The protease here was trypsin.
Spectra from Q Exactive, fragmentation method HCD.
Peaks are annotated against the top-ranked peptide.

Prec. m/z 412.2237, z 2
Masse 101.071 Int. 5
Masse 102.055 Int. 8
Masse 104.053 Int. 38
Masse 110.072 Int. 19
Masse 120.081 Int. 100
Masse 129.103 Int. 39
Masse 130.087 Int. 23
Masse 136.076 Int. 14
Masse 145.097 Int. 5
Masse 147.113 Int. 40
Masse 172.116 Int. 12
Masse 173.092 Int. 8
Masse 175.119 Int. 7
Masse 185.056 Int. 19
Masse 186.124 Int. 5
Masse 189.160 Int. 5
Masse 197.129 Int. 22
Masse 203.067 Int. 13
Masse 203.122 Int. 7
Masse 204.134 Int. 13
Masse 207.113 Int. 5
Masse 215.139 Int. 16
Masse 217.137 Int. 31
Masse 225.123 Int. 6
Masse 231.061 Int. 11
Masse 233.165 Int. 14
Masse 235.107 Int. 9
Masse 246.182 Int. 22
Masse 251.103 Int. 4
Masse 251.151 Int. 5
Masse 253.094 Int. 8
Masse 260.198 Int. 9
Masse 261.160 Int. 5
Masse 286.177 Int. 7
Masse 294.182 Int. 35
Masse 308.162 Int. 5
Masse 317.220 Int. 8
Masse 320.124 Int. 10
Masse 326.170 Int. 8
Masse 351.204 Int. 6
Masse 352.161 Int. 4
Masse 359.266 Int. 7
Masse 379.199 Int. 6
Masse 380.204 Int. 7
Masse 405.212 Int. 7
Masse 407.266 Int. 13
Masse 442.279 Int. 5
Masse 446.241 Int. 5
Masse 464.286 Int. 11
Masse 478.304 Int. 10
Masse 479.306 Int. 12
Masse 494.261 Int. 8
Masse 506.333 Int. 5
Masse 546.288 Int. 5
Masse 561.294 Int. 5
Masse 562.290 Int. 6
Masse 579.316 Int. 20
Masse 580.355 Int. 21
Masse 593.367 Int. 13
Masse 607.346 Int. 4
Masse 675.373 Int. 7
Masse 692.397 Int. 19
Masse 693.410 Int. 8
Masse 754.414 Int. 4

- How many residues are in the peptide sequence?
  It contains 7 residues.

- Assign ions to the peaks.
  104.053	M immonium
120.081	F immonium
129.103	y1-H2O
130.087	y1-NH3
147.113	y1
217.137	a2
260.198	y2
320.124	internal DGF
407.266	y3
464.286	y4
562.290	y5-NH3
579.316	y5
675.373	y6-NH3
692.397	y6

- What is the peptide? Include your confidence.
  MLDGFIK (confidence 90%); or MIDLGFK (confidence 5%)
More than one sequence is compatible with the scan.

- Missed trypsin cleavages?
  Zero.